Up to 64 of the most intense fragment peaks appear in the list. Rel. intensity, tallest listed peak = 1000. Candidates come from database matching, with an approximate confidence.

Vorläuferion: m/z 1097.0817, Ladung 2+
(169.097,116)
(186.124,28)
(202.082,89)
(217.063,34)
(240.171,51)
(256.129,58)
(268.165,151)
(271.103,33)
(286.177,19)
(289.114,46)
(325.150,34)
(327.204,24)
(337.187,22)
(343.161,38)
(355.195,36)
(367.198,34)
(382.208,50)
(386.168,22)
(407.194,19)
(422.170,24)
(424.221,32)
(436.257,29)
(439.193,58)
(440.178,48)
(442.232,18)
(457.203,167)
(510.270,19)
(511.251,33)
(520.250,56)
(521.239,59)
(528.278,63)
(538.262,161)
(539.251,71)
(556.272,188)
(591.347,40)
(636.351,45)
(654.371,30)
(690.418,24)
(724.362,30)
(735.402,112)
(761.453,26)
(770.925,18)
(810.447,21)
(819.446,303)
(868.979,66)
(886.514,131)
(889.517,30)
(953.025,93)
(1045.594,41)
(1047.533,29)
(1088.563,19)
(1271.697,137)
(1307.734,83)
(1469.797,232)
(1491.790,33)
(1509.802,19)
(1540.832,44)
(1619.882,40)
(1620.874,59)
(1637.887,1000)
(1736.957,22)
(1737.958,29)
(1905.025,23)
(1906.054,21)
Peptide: NSSPAVPAPTPEGVQAVNTTKK - 99%
Modifications: none
Theoretical neutral mass: 2192.1437 Da
Cleavages seen: 13 of 21
Taxon: Mus musculus
Observed mass: 2192.149 Da
Ions assigned: y5 = 591.347, y6 +V = 690.418, y7 +A = 761.453, y8 +Q = 889.517, y10 +GV = 1045.594, y12 +PE = 1271.697, y12++ = 636.351, y14 +PT = 1469.797, y14++ = 735.402, y15 +A = 1540.832, y15++ = 770.925, y16 +P = 1637.887, y16++ = 819.446, y17 +V = 1736.957, y17++ = 868.979, y19 +PA = 1905.025, y19++ = 953.025, b2 +NS = 202.082, b3 +S = 289.114, b4 +P = 386.168, b5 +A = 457.203, b6 +V = 556.272, b8 +PA = 724.362, y16-H2O = 1619.882, y16-NH3 = 1620.874, y16-H2O++ = 810.447, b3-H2O = 271.103, b5-H2O = 439.193, b5-NH3 = 440.178, b6-H2O = 538.262, b6-NH3 = 539.251, a6 = 528.278, precursor-NH3++ = 1088.563, int. PA = 169.097, int. SPA = 256.129, int. PAV = 268.165, int. SSPA = 343.161, int. SPAV = 355.195, int. PAPT = 367.198, int. PAVPA = 436.257, int. PEGVQ = 511.251, y17 iso1 = 1737.958

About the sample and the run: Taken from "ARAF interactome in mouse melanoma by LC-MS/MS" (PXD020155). Organism(s): Mus musculus. Sample details: strain: NRAS-mutated mouse melanoma cells; material: cultured melanoma cells; medium: HAM F-12 with 10% fetal bovine serum; extract: anti-ARAF immunoprecipitation, on-bead tryptic digest. Proteolysis was carried out with trypsin. Which instrument and fragmentation? Q Exactive HF-X and HCD.